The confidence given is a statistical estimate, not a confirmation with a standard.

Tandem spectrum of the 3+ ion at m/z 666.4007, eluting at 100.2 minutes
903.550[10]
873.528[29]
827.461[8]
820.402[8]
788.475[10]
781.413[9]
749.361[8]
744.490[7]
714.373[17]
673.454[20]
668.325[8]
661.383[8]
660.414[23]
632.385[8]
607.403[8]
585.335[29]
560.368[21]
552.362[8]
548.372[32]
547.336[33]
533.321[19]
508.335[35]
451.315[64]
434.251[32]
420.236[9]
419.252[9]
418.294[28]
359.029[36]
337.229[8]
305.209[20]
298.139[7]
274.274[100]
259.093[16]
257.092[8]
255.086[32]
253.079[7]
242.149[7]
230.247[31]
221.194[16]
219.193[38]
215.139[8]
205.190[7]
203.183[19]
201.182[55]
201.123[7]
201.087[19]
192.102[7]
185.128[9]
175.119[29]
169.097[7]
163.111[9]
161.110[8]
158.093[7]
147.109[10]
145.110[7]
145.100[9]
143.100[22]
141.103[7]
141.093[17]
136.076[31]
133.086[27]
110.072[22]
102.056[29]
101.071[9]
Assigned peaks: 102.056 (Imm-E), 158.093 (y1-NH3), 175.119 (y1), 560.368 (b3), 585.335 (y5), 673.454 (b4), 714.373 (y6), 744.490 (b5), 827.461 (y7), 873.528 (b6)
Assignment: [iTRAQ8plex]-AALLAELALLEPEALR - 90%
Mods: an iTRAQ 8-plex tag on the N-terminus | Elemental formula: C84[13C]7H157N22[15N]O26 | Theoretical neutral mass: 1996.1875 Da | Share of listed intensity explained: 16% | Backbone bonds with an ion: 8 of 15 | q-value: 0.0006 | Taxon: Homo sapiens

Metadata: Sample origin: Homo sapiens. Experimental condition: material: uterosacral ligament connective tissue. Digestion protease: trypsin. Tandem mass spectra were obtained on Q Exactive.